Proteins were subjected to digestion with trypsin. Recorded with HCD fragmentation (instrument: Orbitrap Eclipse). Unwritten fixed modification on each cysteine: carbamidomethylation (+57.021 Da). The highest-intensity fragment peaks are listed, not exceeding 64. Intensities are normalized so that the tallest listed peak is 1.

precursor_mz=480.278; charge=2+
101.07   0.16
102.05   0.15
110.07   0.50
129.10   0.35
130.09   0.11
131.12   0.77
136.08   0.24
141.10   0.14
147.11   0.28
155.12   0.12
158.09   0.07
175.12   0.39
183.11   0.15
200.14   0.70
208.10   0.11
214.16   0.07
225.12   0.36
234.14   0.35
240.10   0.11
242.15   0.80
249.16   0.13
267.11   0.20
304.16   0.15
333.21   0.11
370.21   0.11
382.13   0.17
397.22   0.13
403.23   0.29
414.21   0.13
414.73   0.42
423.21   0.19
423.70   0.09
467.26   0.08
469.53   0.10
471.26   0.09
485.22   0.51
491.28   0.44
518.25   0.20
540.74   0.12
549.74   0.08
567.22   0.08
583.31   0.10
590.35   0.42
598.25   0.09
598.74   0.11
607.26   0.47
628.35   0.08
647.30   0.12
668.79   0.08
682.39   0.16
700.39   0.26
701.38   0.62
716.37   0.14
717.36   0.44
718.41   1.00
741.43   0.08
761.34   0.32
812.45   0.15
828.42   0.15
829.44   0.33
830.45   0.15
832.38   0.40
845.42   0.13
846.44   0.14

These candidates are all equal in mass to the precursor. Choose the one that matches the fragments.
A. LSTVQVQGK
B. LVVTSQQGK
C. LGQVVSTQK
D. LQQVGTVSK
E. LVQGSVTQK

D
A count of matched b and y ions gives 1 for A, 1 for B, 1 for C, 8 for D and 1 for E.

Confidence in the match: 99%
Assigned peaks:
- y1 +K, 147.11
- y2 +S, 234.14
- y3 +V, 333.21
- y5 +GT, 491.28
- y6 +V, 590.35
- y7 +Q, 718.41
- b2 +LQ, 242.15
- b3 +Q, 370.21
- y1-18, 129.10
- y1-17, 130.09
- y7-18, 700.39
- y7-17, 701.38
- y8-17, 829.44
- y8-18^2+, 414.73
- b2-17, 225.12
- a2, 214.16
- Imm-Q, 101.07
Apparently also in the isolation window: NIDEHANEDVER, charge 3, m/z 480.88; its peaks: y1 175.12, y2 304.16, y3 403.23, y4 518.25, y5 647.30, y6 761.34, y7 832.38